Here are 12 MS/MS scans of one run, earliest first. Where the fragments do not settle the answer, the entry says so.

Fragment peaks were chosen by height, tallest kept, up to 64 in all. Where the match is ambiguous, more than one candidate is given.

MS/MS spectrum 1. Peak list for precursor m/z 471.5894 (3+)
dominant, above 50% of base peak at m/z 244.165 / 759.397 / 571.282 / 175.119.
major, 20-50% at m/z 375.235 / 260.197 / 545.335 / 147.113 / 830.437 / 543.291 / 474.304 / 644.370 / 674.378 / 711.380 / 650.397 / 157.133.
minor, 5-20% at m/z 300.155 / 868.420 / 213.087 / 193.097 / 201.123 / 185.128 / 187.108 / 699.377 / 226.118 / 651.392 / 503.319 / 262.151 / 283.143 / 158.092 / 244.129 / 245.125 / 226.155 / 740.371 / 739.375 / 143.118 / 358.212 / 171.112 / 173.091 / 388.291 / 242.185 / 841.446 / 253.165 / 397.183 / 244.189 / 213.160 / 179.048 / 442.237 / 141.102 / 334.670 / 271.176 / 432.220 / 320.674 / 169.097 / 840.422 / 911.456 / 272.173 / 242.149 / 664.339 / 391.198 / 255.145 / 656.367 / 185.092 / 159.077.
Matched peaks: 175.119 y1+ +R | 262.151 y2+ +S | 375.235 y3+ +L | 474.304 y4+ +V | 545.335 y5+ +A | 674.378 y6+ +E | 442.237 b4+ | 571.282 b5+ +E | 334.670 b6++ +P | 739.375 b7+ +A | 868.420 b8+ +E | 158.092 y1-NH3+ | 245.125 y2-NH3+ | 358.212 y3-NH3+ | 656.367 y6-H2O+ | 253.165 b2-NH3+ | 543.291 a5+ | 711.380 a7+ | 840.422 a8+ | 300.155 int EAV
First choice: LRDGEPAEAVLSR [confident]
Modifications: none
Share of listed intensity explained: 37%
Source protein: leucine--tRNA ligase (MMYC01_202298, A0A175W8V1)

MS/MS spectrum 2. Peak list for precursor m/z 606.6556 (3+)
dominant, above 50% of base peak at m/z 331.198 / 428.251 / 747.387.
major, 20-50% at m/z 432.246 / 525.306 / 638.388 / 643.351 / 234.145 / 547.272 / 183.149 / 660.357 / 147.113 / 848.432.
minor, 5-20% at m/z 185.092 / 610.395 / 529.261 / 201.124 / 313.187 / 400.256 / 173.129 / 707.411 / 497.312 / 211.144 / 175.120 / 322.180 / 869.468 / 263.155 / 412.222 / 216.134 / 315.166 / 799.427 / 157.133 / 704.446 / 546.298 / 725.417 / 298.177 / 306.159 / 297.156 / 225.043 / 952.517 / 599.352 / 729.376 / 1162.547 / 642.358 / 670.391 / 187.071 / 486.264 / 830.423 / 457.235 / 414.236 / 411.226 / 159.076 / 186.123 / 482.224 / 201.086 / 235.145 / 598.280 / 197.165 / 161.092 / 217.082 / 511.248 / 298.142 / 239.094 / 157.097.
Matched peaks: 147.113 y1+ +K | 234.145 y2+ +S | 331.198 y3+ +P | 432.246 y4+ +T | 547.272 y5+ +D | 660.357 y6+ +L | 747.387 y7+ +S | 848.432 y8+ +T | 186.123 b2+ +KG | 315.166 b3+ +E | 428.251 b4+ +L | 525.306 b5+ +P | 263.155 b5++ | 638.388 b6+ +I | 725.417 b7+ +S | 869.468 b9+ +SG | 216.134 y2-H2O+ | 313.187 y3-H2O+ | 157.097 y3-H2O++ | 414.236 y4-H2O+ | 529.261 y5-H2O+ | 729.376 y7-H2O+ | 830.423 y8-H2O+ | 297.156 b3-H2O+ | 298.142 b3-NH3+ | 411.226 b4-NH3+ | 707.411 b7-H2O+ | 952.517 b10-H2O+ | 400.256 a4+ | 497.312 a5+ | 610.395 a6+ | 159.076 int GT | 173.129 int IS-CO | 183.149 int LP-CO | 185.092 int PS | 187.071 int GE | 201.124 int IS | 211.144 int LP | 217.082 int DT | 298.177 int PIS
First choice: KGELPISSGTTSLDTPSK [confident]
Modifications: none
Share of listed intensity explained: 78%
Source protein: Heat shock protein hsp88 (MMYC01_200975, A0A175WGF5)

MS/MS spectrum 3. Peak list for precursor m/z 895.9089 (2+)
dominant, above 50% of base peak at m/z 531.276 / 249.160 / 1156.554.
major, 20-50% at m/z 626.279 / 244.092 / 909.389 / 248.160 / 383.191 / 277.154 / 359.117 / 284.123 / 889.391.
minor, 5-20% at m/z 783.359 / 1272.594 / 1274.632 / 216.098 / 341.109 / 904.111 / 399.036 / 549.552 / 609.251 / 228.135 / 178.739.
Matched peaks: 248.160 y2+ +TK | 531.276 y5+ +PAD | 889.391 y8+ +DNE | 1156.554 y11+ +PGL | 277.154 b2+ +YL | 249.160 a2+ | 216.098 int NE-CO | 228.135 int LN | 244.092 int NE | 284.123 int PAD | 341.109 int NED-H2O | 359.117 int NED | 383.191 int DPGL | 626.279 int PGLDNE
First choice: YLNEDPGLDNEPADTK [probable]
Modifications: none
Share of listed intensity explained: 79%
Source protein: peptidylprolyl isomerase (MMYC01_201904, A0A175WBJ4)

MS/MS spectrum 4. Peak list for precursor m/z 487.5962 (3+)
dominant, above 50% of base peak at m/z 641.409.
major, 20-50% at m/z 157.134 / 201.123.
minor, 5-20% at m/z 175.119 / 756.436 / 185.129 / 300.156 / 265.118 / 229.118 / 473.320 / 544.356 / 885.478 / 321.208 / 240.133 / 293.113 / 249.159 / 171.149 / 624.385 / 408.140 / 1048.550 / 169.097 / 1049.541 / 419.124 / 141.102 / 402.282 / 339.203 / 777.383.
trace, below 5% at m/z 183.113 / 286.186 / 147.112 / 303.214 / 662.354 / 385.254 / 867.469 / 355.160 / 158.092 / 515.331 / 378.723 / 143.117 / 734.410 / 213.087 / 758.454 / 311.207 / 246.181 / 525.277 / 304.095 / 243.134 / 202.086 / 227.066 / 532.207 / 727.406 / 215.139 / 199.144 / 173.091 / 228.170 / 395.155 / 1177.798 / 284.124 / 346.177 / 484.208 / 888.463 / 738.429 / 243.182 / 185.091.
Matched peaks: 175.119 y1+ +R | 303.214 y2+ +K | 402.282 y3+ +V | 473.320 y4+ +A | 544.356 y5+ +A | 641.409 y6+ +P | 321.208 y6++ | 756.436 y7+ +D | 378.723 y7++ | 885.478 y8+ +E | 1048.550 y9+ +Y | 185.129 b2+ +AL | 300.156 b3+ +D | 158.092 y1-NH3+ | 286.186 y2-NH3+ | 385.254 y3-NH3+ | 624.385 y6-NH3+ | 738.429 y7-H2O+ | 867.469 y8-H2O+ | 157.134 a2+ | 141.102 int PA-CO | 169.097 int PA | 185.091 int DP-CO | 201.123 int LD-CO | 213.087 int DP | 228.170 int VK | 229.118 int LD | 240.133 int PAA | 265.118 int YE-CO | 284.124 int DPA | 293.113 int YE | 339.203 int PAAV | 355.160 int DPAA | 408.140 int YED
First choice: ALDLYEDPAAVKR [confident]
Modifications: none
Share of listed intensity explained: 82%
Source protein: Clathrin heavy chain (MMYC01_202947, A0A175WAT4)

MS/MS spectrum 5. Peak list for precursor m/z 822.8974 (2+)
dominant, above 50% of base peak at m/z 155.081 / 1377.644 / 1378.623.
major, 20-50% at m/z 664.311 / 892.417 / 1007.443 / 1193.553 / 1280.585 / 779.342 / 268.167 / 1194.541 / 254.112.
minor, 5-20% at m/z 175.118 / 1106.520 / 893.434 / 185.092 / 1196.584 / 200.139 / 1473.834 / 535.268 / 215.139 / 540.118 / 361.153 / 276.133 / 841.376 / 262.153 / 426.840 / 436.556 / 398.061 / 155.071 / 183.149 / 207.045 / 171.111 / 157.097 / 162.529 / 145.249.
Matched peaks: 175.118 y1+ +R | 262.153 y2+ +S | 535.268 y4+ +C[Carbamidomethyl]I | 664.311 y5+ +E | 779.342 y6+ +D | 892.417 y7+ +L | 1007.443 y8+ +D | 1106.520 y9+ +V | 1193.553 y10+ +S | 1280.585 y11+ +S | 1377.644 y12+ +P | 155.081 b2+ +PG | 268.167 b3+ +L | 157.097 int PS-CO | 185.092 int PS | 361.153 int C[Carbamidomethyl]IS
First choice: PGLPSSVDLDEC[Carbamidomethyl]ISR [confident]
Modifications: carbamidomethylation on C12
Share of listed intensity explained: 64%
Source protein: Serine/threonine-protein phosphatase (MMYC01_201584, A0A175WBM4)

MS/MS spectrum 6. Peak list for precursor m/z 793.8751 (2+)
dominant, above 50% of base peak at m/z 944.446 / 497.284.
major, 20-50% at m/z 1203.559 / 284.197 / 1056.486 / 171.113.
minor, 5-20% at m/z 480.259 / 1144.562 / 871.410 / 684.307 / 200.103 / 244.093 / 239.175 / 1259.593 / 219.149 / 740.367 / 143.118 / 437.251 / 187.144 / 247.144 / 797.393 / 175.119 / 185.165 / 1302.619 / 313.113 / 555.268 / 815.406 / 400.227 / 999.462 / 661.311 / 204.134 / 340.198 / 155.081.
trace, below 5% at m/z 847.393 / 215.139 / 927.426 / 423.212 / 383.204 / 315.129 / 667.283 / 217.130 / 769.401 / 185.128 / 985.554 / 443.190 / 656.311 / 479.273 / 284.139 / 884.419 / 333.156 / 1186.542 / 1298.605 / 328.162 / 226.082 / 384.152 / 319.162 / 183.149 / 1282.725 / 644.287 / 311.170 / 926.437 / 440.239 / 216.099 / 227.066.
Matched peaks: 661.311 y5+ | 847.393 y6+ +W | 944.446 y7+ +P | 1144.562 y9+ +SI | 1259.593 y10+ +D | 200.103 b3+ +AGA | 328.162 b4+ +Q | 443.190 b5+ +D | 740.367 b8+ +SIP | 926.437 b9+ +W | 644.287 y5-NH3+ | 927.426 y7-NH3+ | 315.129 int AQD | 440.239 int PWR | 555.268 int PWRD | 684.307 int PWRDE | 797.393 int PWRDEL
First choice: AGAQDSIPWRDELE [probable]
Modifications: none
Share of listed intensity explained: 32%
Source protein: Ribokinase (MMYC01_202216, A0A175WCX4)

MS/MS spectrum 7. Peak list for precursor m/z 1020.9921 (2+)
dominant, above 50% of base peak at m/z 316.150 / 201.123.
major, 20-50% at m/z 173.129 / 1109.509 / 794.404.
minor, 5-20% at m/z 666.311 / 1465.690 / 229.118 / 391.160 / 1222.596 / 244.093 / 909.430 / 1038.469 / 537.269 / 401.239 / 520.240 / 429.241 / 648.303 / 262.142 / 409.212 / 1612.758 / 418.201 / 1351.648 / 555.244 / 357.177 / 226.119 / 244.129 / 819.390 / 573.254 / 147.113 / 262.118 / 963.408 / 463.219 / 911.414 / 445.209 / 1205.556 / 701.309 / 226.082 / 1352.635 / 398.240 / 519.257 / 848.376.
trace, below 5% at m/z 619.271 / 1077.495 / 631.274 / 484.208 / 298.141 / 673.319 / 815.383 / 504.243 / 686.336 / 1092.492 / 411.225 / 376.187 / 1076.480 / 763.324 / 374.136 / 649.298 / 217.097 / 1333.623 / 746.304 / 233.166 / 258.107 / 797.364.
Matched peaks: 147.113 y1+ +K | 262.142 y2+ +D | 409.212 y3+ +F | 537.269 y4+ +Q | 666.311 y5+ +E | 794.404 y6+ +K | 909.430 y7+ +D | 1038.469 y8+ +E | 1109.509 y9+ +A | 1222.596 y10+ +I | 1351.648 y11+ +E | 1465.690 y12+ +N | 1612.758 y13+ +F | 201.123 b2+ +SL | 316.150 b3+ +D | 429.241 b4+ +L | 819.390 b7+ +FNE | 244.129 y2-H2O+ | 519.257 y4-H2O+ | 520.240 y4-NH3+ | 648.303 y5-H2O+ | 1092.492 y9-NH3+ | 1205.556 y10-NH3+ | 1333.623 y11-H2O+ | 298.141 b3-H2O+ | 411.225 b4-H2O+ | 673.319 b6-NH3+ | 173.129 a2+ | 401.239 a4+ | 226.082 int NE-H2O | 229.118 int LD | 244.093 int NE | 258.107 int EQ | 262.118 int FN | 357.177 int NEI | 376.187 int DLF | 391.160 int FNE | 504.243 int LFNE
First choice: SLDLFNEIAEDKEQFDK [confident]
Modifications: none
Share of listed intensity explained: 80%
Source protein: Heat shock protein 90 (MMYC01_207924, A0A175VT02)

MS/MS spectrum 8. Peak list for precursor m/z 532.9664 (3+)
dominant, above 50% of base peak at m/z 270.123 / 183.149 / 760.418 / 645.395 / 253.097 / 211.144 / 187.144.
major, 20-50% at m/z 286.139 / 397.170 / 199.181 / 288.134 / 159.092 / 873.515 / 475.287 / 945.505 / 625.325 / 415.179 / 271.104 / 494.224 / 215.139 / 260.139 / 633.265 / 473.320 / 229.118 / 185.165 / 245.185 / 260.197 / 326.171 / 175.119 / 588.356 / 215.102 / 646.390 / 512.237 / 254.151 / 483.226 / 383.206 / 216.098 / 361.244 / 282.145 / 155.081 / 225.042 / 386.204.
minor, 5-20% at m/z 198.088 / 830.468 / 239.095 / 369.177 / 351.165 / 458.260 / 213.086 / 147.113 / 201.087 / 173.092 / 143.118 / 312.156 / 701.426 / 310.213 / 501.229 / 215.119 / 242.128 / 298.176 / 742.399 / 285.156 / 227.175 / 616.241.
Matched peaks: 147.113 y1+ +K | 260.197 y2+ +L | 361.244 y3+ +T | 475.287 y4+ +N | 645.395 y6+ +GI | 760.418 y7+ +D | 873.515 y8+ +I | 201.087 b2+ +EA | 415.179 b4+ +VD | 512.237 b5+ +P | 625.325 b6+ +I | 458.260 y4-NH3+ | 742.399 y7-H2O+ | 282.145 b3-H2O+ | 397.170 b4-H2O+ | 494.224 b5-H2O+ | 173.092 a2+ | 285.156 int GIN | 286.139 int AVD | 310.213 int PIV | 312.156 int VDP | 326.171 int DPI | 386.204 int GINT
First choice: EAVDPIVIDGINTLK [confident]
Modifications: none
Share of listed intensity explained: 36%
Source protein: Protein AIM2 (MMYC01_200887, A0A175WG84)

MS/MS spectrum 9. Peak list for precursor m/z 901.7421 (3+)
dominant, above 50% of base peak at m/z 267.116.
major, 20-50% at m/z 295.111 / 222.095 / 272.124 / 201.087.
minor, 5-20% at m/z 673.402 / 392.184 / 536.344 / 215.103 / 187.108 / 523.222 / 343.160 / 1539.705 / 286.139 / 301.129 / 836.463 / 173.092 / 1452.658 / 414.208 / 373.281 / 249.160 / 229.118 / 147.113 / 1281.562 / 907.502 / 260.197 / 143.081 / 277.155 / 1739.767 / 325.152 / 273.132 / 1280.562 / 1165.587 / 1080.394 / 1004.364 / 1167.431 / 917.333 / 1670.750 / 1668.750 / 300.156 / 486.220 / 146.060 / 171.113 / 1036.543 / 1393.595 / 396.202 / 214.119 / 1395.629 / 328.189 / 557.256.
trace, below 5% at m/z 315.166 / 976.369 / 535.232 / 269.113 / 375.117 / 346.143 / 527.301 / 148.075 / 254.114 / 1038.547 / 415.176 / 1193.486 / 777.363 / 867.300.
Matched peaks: 147.113 y1+ +K | 260.197 y2+ +I | 373.281 y3+ +L | 536.344 y4+ +Y | 673.402 y5+ +H | 836.463 y6+ +Y | 907.502 y7+ +A | 1036.543 y8+ +E | 1165.587 y9+ +E | 1395.629 y11+ +DD | 1452.658 y12+ +G | 1539.705 y13+ +S | 1668.750 y14+ +E | 1739.767 y15+ +A | 295.111 b2+ +MY | 523.222 b4+ +ID | 267.116 a2+ | 143.081 int AA | 171.113 int VA | 173.092 int AE-CO | 187.108 int DV-CO | 201.087 int AE | 214.119 int AAA | 215.103 int DV | 229.118 int ID | 249.160 int YI-CO | 254.114 int AEA-H2O | 272.124 int AEA | 273.132 int YH-CO | 277.155 int YI | 286.139 int DVA | 300.156 int VAE | 301.129 int YH | 343.160 int AEAA | 375.117 int SGDD | 392.184 int YID | 527.301 int HYLI | 535.232 int AYHY
First choice: MYIDVAEAAAESGDDEEAYHYLIK [confident]
Modifications: none
Share of listed intensity explained: 74%
Source protein: Eukaryotic translation initiation factor 3 subunit M (MMYC01_205045, A0A175W2W9)

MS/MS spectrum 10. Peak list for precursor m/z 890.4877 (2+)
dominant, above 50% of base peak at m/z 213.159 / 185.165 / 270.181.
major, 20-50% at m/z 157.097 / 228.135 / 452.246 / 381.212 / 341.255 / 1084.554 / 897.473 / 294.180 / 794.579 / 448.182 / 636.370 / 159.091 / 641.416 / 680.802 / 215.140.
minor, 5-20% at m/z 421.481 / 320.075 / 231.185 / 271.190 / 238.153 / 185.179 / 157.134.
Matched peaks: 294.180 y2+ +FK | 381.212 y3+ +S | 452.246 y4+ +A | 636.370 y6+ +AL | 897.473 y8+ +NF | 213.159 b2+ +LV | 270.181 b3+ +G | 185.165 a2+ | 157.097 int VG | 228.135 int GVA | 448.182 int ADNF
First choice: LVGVASGIADNFALASFK [probable]
Modifications: none
Share of listed intensity explained: 65%
Source protein: Pentafunctional AROM polypeptide (MMYC01_210504, A0A175VQK6)

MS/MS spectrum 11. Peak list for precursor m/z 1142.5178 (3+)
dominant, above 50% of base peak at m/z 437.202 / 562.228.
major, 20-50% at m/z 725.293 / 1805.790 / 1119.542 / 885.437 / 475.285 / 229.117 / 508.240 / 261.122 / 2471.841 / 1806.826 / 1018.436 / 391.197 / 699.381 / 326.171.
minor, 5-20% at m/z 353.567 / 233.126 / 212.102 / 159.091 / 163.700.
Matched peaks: 475.285 y5+ | 699.381 y7+ +SH | 885.437 y9+ +AD | 1119.542 y11+ +AY | 1805.790 y18+ | 437.202 b4-H2O+ | 508.240 b5-H2O+ | 229.117 int LD | 233.126 int PY-CO | 261.122 int PY | 326.171 int PLD | 562.228 int PYWD | 725.293 int PYWDY | 159.091 immonium W
First choice: EPLDASAPYWDYVIGNEGEAEAYADSHGLGTK [possible]

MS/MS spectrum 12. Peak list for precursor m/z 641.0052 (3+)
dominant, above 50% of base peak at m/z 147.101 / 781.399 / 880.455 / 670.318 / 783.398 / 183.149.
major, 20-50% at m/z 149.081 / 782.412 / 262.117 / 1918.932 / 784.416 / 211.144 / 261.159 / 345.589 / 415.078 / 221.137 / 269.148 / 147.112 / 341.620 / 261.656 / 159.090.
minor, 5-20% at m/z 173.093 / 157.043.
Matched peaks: 147.112 y1+ +K | 670.318 y5+ | 783.398 y6+ +L | 880.455 y7+ +P | 173.093 b2+ +TA | 781.399 b7+ | 159.090 immonium W
First choice: TALTHWALFPLFNFDK [probable]
Modifications: none
Share of listed intensity explained: 37%
Source protein: Eukaryotic translation initiation factor 3 subunit E (INT6, A0A175VPK1)

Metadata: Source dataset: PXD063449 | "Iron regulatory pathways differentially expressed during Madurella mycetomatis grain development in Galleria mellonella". The sample comes from Madurella mycetomatis. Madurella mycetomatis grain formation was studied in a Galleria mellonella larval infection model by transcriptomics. Experimental condition: strain: MM55; material: mycelia; treatment: iron limitation; time: 7 days; medium: iron-deplete yeast nitrogen base with glucose and glutamine, pH 6.5; extract: SDS lysate, FASP tryptic digest. Proteolysis: trypsin. The instrument in this experiment was Q Exactive; ions were fragmented by HCD.